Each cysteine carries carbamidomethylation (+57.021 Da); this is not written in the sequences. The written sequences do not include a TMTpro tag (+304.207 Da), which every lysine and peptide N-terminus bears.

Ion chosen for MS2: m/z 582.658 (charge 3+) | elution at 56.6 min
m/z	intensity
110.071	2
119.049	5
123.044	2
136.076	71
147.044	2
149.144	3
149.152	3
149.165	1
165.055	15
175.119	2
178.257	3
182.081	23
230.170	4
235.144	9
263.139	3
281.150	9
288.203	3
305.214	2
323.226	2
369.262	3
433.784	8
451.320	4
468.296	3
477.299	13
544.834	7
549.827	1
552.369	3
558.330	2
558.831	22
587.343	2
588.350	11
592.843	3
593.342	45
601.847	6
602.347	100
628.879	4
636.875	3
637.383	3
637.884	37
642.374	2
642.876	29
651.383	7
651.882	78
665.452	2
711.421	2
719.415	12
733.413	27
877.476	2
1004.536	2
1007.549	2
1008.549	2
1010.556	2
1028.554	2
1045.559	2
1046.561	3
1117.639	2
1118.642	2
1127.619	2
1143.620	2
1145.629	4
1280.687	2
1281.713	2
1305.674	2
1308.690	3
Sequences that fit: {"KESYSVYVY": "99%"}
Mods: only the fixed ones; Matched intensity: 68%; Precursor neutral mass: 1744.952 Da; Termini: one end was not made by the enzyme; Residues the ladder does not order: none
Assigned peaks:
110.071	2	none
119.049	5	none
123.044	2	none
136.076	71	Y immonium
147.044	2	none
149.144	3	none
149.152	3	none
149.165	1	none
165.055	15	none
175.119	2	none
178.257	3	none
182.081	23	y1
230.170	4	none
235.144	9	none
263.139	3	y2-H2O
281.150	9	y2
288.203	3	none
305.214	2	tag ion
323.226	2	none
369.262	3	b1(2+)
433.784	8	b2(2+)
451.320	4	none
468.296	3	b3-H2O(2+)
477.299	13	b3(2+)
544.834	7	none
549.827	1	b4-H2O(2+)
552.369	3	none
558.330	2	none
558.831	22	b4(2+)
587.343	2	none
588.350	11	none
592.843	3	none
593.342	45	b5-H2O(2+)
601.847	6	none
602.347	100	b5(2+)
628.879	4	none
636.875	3	none
637.383	3	none
637.884	37	none
642.374	2	none
642.876	29	b6-H2O(2+)
651.383	7	none
651.882	78	b6(2+)
665.452	2	none
711.421	2	none
719.415	12	none
733.413	27	b7(2+)
877.476	2	none
1004.536	2	none
1007.549	2	none
1008.549	2	none
1010.556	2	none
1028.554	2	none
1045.559	2	none
1046.561	3	none
1117.639	2	none
1118.642	2	none
1127.619	2	none
1143.620	2	none
1145.629	4	none
1280.687	2	none
1281.713	2	none
1305.674	2	none
1308.690	3	none

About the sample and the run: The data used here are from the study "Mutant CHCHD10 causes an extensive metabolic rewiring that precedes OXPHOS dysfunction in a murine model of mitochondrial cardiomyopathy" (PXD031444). Sample organism: Mus musculus. The peptides result from digestion with trypsin. Measured on Orbitrap Fusion Lumos (HCD).